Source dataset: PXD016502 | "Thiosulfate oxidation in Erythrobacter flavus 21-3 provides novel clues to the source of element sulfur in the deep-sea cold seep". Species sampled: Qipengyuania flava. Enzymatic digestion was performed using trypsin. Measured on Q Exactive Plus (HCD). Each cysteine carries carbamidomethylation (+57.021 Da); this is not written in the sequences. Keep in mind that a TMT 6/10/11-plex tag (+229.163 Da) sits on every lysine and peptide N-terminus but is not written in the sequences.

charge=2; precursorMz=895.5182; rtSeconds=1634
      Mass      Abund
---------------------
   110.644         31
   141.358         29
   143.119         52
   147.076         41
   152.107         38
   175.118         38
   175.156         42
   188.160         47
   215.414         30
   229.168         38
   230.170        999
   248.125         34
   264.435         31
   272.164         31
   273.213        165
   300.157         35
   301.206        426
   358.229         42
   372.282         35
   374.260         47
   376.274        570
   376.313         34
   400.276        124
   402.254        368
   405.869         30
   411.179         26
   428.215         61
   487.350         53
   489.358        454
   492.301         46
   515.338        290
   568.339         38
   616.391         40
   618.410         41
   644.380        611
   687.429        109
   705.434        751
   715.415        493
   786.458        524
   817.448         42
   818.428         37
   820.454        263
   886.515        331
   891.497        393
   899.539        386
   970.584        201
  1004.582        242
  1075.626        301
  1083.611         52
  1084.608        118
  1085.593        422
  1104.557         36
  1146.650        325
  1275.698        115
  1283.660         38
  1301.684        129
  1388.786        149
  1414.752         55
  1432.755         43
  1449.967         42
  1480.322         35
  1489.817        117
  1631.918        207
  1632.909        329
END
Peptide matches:
- ATLEAALADSELK (99%)
PTMs: only the fixed ones | Chemical formula: C73[13C]8H138N16[15N]2O26 | Monoisotopic mass: 1789.0239 Da | Precursor mass error: -1.1 ppm | Matched intensity: 83% | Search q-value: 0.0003 | From protein: Response regulator (phyR, A0A222ESD1) | Protein positions: 34-46 | Observed mass: 1789.022 Da
Explained peaks:
376.27: y1
489.36: y2
618.41: y3
705.43: y4
820.45: y5
891.50: y6
1004.58: y7
1075.63: y8
1146.65: y9
1275.70: y10
1388.79: y11
1489.82: y12
301.21: b1
402.25: b2
515.34: b3
644.38: b4
715.42: b5
786.46: b6
899.54: b7
970.58: b8
1085.59: b9
1301.68: b11
1414.75: b12
687.43: y4-H2O
1283.66: b11-H2O
273.21: a1
374.26: a2
487.35: a3
886.52: p-H2O^2+
300.16: internal-LAD
230.17: whole tag